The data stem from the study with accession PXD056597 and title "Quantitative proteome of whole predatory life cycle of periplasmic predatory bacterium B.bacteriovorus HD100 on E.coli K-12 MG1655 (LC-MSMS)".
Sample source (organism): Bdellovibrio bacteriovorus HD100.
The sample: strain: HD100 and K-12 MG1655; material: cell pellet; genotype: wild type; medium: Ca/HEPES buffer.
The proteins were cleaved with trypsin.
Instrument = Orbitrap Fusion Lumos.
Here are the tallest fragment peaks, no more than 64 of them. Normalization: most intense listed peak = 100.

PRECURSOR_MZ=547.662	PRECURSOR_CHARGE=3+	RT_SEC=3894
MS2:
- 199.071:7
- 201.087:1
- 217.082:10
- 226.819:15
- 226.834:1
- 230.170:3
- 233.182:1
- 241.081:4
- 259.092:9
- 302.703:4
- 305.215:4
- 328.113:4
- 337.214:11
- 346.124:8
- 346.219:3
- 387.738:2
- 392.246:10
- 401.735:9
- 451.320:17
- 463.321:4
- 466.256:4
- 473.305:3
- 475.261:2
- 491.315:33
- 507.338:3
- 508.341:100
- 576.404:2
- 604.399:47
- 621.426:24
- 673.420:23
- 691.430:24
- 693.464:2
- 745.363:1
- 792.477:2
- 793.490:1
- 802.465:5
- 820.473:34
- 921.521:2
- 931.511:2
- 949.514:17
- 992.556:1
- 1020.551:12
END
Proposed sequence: [+304.2071]-SVLSEEALGK[+304.2071], 0.99
PTMs: a TMTpro tag on the N-terminus and a TMTpro tag on K10
Molecular formula: C60[13C]14H127N13[15N]4O23
Theoretical neutral mass: 1639.9642 Da
Explained intensity: 88%
Cleavages seen: 9 of 9
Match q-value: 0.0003
From protein: OmpH protein (ompH, Q6MMX8)
Protein positions: 75-84
Peak assignments:
mz,ion
199.071,int(SE-18)
201.087,int(EA)
217.082,int(SE)
241.081,int(EE-18)
259.092,int(EE)
302.703,y3-17(2+)
305.215,whole tag
328.113,int(SEE-18)
346.124,int(SEE)
392.246,b1
451.320,y1
463.321,a2
473.305,b2-18
491.315,b2
508.341,y2
576.404,a3
604.399,b3
621.426,y3
673.420,b4-18
691.430,b4
792.477,a5
802.465,b5-18
820.473,b5
921.521,a6
931.511,b6-18
949.514,b6
992.556,a7
1020.551,b7